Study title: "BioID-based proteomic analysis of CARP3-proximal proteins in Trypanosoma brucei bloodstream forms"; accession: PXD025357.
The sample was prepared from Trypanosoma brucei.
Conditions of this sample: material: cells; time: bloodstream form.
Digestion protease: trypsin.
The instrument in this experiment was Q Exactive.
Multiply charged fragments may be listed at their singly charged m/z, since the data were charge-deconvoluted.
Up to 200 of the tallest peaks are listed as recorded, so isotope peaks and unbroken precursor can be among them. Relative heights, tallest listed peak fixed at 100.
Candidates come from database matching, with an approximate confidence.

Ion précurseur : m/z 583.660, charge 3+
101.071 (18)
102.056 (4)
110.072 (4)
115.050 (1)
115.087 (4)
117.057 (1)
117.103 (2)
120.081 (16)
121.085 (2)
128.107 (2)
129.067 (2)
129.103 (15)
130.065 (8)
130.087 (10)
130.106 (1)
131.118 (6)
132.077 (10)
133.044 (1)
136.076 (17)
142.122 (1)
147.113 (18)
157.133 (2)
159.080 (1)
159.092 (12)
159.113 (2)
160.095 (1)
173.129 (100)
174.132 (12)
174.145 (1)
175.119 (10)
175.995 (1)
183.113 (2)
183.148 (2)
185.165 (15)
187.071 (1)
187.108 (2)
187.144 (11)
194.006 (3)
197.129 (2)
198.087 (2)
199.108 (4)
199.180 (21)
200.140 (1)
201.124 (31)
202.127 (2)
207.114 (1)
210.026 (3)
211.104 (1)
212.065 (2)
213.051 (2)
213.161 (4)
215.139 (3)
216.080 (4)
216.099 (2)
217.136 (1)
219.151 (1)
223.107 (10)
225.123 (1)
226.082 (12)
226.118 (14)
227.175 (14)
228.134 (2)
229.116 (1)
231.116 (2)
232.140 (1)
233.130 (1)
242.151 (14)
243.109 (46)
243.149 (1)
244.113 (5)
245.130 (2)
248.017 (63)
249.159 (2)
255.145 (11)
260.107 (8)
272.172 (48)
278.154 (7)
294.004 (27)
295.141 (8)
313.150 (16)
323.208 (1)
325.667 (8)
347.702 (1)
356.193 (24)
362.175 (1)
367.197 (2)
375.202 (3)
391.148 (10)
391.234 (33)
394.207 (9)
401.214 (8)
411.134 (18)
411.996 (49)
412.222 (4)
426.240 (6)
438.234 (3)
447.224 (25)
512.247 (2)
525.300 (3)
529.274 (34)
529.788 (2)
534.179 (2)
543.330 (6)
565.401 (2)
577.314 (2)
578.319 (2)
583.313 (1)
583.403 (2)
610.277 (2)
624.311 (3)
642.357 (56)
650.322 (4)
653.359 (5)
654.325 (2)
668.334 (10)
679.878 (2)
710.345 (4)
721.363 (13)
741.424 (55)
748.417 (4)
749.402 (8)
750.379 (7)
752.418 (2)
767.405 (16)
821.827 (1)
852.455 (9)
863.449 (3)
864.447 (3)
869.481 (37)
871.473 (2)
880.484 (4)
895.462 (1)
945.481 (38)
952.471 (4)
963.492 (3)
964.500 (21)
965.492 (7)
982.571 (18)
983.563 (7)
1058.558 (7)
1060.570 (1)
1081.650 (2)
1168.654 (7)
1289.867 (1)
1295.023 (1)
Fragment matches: y1+ +R (175.119) | y2+ +P (272.172) | y3+ +E (401.214) | y4+ +Q (529.274) | y5+ +L (642.357) | y6+ +V (741.424) | y7+ +Q (869.481) | y8+ +L (982.571) | b2+ +NQ (243.109) | b3+ +I (356.193) | b6+ +PQS (668.334) | b7+ +V (767.405) | b8+ +L (880.484) | y2-NH3+ (255.145) | y4-NH3+ (512.247) | y7-NH3+ (852.455) | y7-H2O++ (426.240) | b2-NH3+ (226.082) | b6-H2O+ (650.322) | b7-H2O+ (749.402) | b7-NH3+ (750.379) | PQS-H2O internal (295.141) | PQS internal (313.150) | PQSV internal (412.222) | PQSVL internal (525.300) | PQSVLQ internal (653.359) | immonium Q (101.071) | immonium E (102.056) | b2+ 13C (244.113)
Assignment: NQIPQSVLQVLQEPR (prob. 99%)
Chemical formula: C76H129N23O24; Calculated mass: 1747.9581 Da; Matched intensity: 36%; Backbone bonds with an ion: 11 of 14; Precursor neutral mass: 1747.958 Da